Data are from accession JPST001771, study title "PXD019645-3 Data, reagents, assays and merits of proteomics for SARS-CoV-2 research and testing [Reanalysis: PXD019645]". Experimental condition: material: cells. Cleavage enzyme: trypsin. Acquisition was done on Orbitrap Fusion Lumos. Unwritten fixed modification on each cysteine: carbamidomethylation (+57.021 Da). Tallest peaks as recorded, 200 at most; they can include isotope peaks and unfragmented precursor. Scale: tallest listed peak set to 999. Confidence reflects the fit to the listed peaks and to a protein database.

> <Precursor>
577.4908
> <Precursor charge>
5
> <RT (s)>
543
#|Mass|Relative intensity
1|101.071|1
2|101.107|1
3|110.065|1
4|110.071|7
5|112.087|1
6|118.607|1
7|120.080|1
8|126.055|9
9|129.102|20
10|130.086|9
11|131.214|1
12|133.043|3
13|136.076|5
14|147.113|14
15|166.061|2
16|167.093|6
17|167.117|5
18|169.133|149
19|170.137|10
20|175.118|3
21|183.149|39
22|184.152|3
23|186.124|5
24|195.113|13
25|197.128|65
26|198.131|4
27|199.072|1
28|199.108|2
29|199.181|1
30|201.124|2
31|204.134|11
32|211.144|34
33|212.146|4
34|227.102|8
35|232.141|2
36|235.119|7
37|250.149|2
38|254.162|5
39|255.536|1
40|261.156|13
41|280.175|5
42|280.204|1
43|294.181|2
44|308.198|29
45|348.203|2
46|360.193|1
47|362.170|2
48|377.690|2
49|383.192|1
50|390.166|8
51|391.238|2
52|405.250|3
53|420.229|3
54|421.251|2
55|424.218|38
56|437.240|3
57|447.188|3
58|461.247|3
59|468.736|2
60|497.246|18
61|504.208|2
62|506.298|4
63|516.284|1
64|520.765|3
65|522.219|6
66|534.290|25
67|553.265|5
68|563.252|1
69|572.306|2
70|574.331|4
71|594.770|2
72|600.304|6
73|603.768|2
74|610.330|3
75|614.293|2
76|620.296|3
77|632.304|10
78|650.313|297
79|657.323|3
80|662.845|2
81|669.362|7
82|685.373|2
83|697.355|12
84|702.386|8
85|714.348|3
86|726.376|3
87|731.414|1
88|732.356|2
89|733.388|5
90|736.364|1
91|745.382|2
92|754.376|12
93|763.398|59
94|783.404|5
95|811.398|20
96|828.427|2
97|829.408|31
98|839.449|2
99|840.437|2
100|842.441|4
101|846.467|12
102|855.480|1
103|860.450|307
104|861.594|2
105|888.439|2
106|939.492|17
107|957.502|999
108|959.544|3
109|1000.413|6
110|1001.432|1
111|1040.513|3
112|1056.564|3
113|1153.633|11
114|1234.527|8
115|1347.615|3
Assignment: RPQDICDDPHLIVGNISNHQLTQGR
Certainty: 0.50
Fragment assignments:
ion	m/z
y1	175.118
y2	232.141
y3	360.193
y4	461.247
y5	574.331
y6	702.386
y7	839.449
y7^2+	420.229
y9	1040.513
y9^2+	520.765
y12^2+	662.845
b2	254.162
b4	497.246
b5	610.330
b8	1000.413
b10	1234.527
b11	1347.615
y6-NH3	685.373
y8-NH3^2+	468.736
imm. Q	101.071
imm. H	110.071
imm. R-NH3	112.087
imm. C(cam)	133.043